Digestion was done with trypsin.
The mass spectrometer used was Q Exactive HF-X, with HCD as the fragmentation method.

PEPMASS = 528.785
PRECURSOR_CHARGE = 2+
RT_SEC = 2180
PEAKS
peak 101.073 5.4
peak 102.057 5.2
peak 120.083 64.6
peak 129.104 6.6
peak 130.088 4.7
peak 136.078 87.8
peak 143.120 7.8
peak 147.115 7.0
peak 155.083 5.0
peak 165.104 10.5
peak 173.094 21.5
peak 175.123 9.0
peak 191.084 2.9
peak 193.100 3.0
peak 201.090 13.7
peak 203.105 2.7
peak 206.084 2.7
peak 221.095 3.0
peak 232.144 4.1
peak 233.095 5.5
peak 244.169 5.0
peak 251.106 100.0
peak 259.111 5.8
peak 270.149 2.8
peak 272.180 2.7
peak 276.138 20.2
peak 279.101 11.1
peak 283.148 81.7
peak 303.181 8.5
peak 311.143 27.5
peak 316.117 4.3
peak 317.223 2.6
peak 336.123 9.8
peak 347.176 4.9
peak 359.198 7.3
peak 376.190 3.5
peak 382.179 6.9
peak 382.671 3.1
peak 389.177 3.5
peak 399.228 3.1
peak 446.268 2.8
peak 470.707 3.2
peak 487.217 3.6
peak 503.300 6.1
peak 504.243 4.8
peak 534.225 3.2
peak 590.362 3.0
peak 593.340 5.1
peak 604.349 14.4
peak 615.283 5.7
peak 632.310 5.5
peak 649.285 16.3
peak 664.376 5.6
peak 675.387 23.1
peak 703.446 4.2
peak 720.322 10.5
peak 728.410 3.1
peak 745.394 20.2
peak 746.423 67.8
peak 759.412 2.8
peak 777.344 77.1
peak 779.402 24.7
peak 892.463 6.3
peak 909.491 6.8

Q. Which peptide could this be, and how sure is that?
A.
* FYAATSQIR | 0.99

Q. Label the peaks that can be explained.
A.
imm. Q 101.073
imm. F 120.083
imm. Y 136.078
internal AT-H2O 155.083
internal AT 173.094
y1 175.123
a2 283.148
b2 311.143
b3 382.179
y4 503.300
y5 604.349
y6 675.387
y7-H2O 728.410
y7 746.423
y8-NH3 892.463
y8 909.491

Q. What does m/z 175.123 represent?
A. m/z 175.123: y1, the last residue (R), charge 1+.